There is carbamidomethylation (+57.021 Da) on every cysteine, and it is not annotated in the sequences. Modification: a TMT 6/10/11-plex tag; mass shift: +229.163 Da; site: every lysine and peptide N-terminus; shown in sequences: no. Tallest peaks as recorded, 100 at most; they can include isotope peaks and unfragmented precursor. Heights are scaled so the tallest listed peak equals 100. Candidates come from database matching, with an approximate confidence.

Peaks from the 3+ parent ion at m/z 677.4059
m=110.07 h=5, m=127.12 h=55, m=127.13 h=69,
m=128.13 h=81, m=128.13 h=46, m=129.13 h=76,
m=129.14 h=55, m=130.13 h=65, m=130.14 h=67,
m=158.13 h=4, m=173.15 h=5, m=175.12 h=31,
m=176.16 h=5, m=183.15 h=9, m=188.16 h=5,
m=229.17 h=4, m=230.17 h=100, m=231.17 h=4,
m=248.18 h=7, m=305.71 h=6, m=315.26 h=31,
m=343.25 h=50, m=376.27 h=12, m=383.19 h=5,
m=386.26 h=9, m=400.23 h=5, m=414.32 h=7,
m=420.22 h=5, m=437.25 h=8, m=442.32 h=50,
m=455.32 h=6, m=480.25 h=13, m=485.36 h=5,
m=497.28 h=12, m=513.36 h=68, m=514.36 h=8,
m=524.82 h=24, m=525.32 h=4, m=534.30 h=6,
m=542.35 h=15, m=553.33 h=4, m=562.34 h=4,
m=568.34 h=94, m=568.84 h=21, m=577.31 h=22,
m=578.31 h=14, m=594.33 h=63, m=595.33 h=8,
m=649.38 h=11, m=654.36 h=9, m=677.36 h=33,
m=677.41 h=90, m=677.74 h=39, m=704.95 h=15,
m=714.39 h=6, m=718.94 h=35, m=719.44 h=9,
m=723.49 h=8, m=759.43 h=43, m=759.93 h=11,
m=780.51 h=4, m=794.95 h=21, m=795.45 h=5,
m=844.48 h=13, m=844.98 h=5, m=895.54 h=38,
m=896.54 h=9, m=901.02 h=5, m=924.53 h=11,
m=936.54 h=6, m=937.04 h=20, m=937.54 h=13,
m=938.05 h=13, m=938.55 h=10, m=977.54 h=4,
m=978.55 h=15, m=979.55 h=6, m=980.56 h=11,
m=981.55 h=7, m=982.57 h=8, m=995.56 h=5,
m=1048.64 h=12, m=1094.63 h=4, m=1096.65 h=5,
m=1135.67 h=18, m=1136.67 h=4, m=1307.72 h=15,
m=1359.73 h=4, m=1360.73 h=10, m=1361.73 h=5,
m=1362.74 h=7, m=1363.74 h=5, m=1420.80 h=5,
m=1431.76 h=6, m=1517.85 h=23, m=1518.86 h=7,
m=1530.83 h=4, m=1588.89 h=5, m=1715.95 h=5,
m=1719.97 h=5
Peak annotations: 175.12 -> y1; 400.23 -> y3; 497.28 -> y4; 594.33 -> y5; 1048.64 -> y7; 524.82 -> y7 2+; 1135.67 -> y8; 568.34 -> y8 2+; 1307.72 -> y10; 654.36 -> y10 2+; 1420.80 -> y11; 1517.85 -> y12; 759.43 -> y12 2+; 1588.89 -> y13; 794.95 -> y13 2+; 844.48 -> y14 2+; 343.25 -> b1; 442.32 -> b2; 513.36 -> b3; 723.49 -> b5; 780.51 -> b6; 895.54 -> b7; 982.57 -> b8; 718.94 -> b10 2+; 480.25 -> y4-NH3; 577.31 -> y5-NH3; 315.26 -> a1; 414.32 -> a2; 485.36 -> a3; 677.41 -> precursor 3+; 383.19 -> PIGD internal; 420.22 -> PPPQ internal; 455.32 -> PK internal; 542.35 -> SPK internal; 230.17 -> intact tag; 127.12 -> tag reporter; 127.13 -> tag reporter; 128.13 -> tag reporter; 128.13 -> tag reporter; 129.13 -> tag reporter; 129.14 -> tag reporter; 130.13 -> tag reporter; 130.14 -> tag reporter; 231.17 -> intact tag M+1; 514.36 -> b3 M+1; 525.32 -> y7 2+ M+1; 568.84 -> y8 2+ M+1; 578.31 -> y5-NH3 M+1; 595.33 -> y5 M+1; 677.74 -> precursor 3+ M+1; 719.44 -> b10 2+ M+1; 759.93 -> y12 2+ M+1; 795.45 -> y13 2+ M+1; 844.98 -> y14 2+ M+1; 896.54 -> b7 M+1; 1136.67 -> y8 M+1; 1518.86 -> y12 M+1
Possible sequences: {"IVAPIGDSPKPPPQR": 0.99}
Modifications: only the fixed ones
Elemental formula: C87[13C]8H158N22[15N]2O24
Theoretical neutral mass: 2029.2090 Da
Precursor error: -6.5 ppm
Cleavages seen: 12 of 14
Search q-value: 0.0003
Precursor neutral mass: 2029.196 Da
Order taken from the database: P9-K10, P13-Q14

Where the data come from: The protein sample was treated with trypsin for digestion. Frag. method: HCD.